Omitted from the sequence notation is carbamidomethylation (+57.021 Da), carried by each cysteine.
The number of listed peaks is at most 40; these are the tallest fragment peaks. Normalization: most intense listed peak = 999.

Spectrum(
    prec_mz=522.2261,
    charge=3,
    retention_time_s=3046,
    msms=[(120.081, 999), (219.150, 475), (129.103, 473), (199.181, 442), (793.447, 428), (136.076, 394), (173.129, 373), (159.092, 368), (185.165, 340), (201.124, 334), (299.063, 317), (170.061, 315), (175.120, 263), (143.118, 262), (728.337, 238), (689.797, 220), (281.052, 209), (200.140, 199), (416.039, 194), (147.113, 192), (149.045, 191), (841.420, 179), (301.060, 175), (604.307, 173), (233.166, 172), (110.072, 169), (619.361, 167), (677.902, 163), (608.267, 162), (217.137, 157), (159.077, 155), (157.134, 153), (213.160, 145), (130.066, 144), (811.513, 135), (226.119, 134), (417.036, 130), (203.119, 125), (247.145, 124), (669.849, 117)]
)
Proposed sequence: WYLDHQDWMDR - highly likely
Modified residues: none; Formula: C71H93N19O20S; Share of listed intensity explained: 16%; Bond coverage: 3 of 10; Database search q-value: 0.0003; Precursor neutral mass: 1563.656 Da
Fragment ions:
m/z 136.076: immonium Y
m/z 159.092: immonium W
m/z 175.120: y1
m/z 689.797: y10^2
m/z 110.072: immonium H
m/z 608.267: y9^2

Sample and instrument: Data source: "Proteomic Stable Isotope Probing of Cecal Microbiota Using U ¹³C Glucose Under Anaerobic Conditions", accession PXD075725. Sample details: organism: mouse cecal microbiota; treatment: 100% U-13C glucose labelling; medium: deoxygenated M9 medium with 0.3 g/L sodium thioglycolate; setting: anaerobic incubation. For digestion, trypsin was used. Peptides were fragmented with HCD and the spectra were recorded on Orbitrap Fusion Lumos.